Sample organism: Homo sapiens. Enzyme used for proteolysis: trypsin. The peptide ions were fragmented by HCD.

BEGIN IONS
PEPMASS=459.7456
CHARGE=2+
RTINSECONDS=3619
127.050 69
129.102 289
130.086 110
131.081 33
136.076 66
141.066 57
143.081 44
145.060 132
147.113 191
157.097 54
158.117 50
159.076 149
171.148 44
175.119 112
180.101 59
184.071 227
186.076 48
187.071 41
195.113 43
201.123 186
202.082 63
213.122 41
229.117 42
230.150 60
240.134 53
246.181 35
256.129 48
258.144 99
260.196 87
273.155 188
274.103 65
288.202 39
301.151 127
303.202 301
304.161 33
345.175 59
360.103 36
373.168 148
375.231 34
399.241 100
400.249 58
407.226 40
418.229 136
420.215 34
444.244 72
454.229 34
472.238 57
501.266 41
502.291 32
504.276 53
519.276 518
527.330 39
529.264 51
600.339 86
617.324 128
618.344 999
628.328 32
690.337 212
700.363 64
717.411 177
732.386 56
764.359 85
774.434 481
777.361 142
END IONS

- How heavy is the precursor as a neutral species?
  The calculation (m/z − 1.00728) × 2 returns 917.477 Da.

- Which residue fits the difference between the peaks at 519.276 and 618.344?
  Observed difference: 99.068. Matching residue: valine (V). Residue mass: 99.068.

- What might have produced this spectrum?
  [+43.0058]-TGVVTDGVK - very strong, 99%

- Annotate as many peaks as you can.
  - 129.102: y1-H2O
- 130.086: y1-NH3
- 145.060: b1
- 147.113: y1
- 157.097: int GV
- 184.071: b2-H2O
- 201.123: int VT
- 202.082: b2
- 246.181: y2
- 273.155: a3
- 274.103: int TDG
- 301.151: b3
- 303.202: y3
- 418.229: y4
- 501.266: b5
- 519.276: y5
- 600.339: y6-H2O
- 618.344: y6
- 717.411: y7
- 774.434: y8

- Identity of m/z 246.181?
  m/z 246.181 represents y2, namely the last 2 residues (VK), charge 1+.

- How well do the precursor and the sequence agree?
  The error is -5.6 ppm, given a calculated m/z of 459.7482.